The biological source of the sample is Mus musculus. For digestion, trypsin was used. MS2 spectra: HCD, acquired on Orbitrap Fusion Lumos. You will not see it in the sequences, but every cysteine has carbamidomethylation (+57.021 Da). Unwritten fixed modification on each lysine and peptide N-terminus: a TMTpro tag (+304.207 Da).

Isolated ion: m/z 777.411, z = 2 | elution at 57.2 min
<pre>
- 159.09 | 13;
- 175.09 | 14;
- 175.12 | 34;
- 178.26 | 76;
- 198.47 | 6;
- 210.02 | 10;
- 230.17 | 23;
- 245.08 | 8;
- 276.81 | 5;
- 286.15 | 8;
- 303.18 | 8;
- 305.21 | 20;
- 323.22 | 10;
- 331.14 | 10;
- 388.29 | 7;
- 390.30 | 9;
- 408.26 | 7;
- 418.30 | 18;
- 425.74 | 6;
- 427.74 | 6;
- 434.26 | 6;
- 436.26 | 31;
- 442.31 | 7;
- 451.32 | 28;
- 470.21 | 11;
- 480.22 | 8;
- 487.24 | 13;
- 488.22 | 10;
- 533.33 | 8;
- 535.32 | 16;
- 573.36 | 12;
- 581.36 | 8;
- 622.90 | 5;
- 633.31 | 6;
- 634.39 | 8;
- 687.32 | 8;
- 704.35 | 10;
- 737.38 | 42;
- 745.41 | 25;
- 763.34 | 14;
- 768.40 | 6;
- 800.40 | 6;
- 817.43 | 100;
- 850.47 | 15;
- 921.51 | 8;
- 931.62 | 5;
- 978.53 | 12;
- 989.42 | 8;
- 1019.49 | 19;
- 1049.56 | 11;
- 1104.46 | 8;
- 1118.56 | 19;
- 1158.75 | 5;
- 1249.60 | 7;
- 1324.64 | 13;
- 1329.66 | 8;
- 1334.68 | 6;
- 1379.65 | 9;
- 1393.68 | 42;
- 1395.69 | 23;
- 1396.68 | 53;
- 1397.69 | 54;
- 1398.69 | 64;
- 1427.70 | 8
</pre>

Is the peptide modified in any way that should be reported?
Yes, namely oxidation on W9.

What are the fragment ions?
y1+ 175.12, y2+ 303.18, y5+ 633.31, y6+ 704.35, y7+ 817.43, y9+ 1019.49, y10+ 1118.56, b1+ 436.26, b2+ 535.32, b4+ 737.38, b5+ 850.47, b6+ 921.51, b7+ 978.53, b8+ 1049.56, y2-NH3+ 286.15, y3-H2O+ 487.24, y3-NH3+ 488.22, y6-NH3+ 687.32, y7-NH3+ 800.40, a1+ 408.26, p-H2O++ 768.40, internal-GAW[Oxidation] 331.14, W immonium 159.09, tag ion 305.21

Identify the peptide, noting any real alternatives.
MVSDIAGAW[Oxidation]QR, fairly confident, 90%